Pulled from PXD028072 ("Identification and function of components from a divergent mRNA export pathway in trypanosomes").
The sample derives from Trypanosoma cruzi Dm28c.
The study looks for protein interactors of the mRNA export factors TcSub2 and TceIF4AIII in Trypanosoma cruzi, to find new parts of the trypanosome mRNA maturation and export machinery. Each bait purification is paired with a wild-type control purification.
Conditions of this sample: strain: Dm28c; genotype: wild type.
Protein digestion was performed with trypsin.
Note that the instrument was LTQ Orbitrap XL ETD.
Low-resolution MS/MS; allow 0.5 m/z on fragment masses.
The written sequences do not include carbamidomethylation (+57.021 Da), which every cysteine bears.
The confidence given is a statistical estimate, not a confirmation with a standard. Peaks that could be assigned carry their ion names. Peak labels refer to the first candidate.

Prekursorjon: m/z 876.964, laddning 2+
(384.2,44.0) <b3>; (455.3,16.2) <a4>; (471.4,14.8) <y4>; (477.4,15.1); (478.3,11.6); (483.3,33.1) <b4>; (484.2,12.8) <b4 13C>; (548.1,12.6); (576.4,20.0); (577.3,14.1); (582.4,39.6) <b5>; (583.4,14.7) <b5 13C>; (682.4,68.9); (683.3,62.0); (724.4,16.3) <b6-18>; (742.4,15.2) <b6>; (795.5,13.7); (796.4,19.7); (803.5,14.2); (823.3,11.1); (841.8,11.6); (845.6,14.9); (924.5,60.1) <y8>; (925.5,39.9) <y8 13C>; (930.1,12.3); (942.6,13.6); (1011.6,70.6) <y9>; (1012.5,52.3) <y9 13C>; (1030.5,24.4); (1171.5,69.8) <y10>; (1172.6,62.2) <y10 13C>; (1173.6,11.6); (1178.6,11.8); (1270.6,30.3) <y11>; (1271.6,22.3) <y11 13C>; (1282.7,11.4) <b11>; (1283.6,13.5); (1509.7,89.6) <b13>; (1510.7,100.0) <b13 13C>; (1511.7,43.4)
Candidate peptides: {"(ac)-LLDVVCSPENLNIPK": "90%"}
Backbone bonds with an ion: 7 of 14
From protein: Amidinotransferase (TCDM_02841, V5B5E2)
Protein positions: 182-196
Neutral mass: 1751.913 Da
Residues the ladder does not order: L1-D3, P8-L11, N12-I13, P14-K15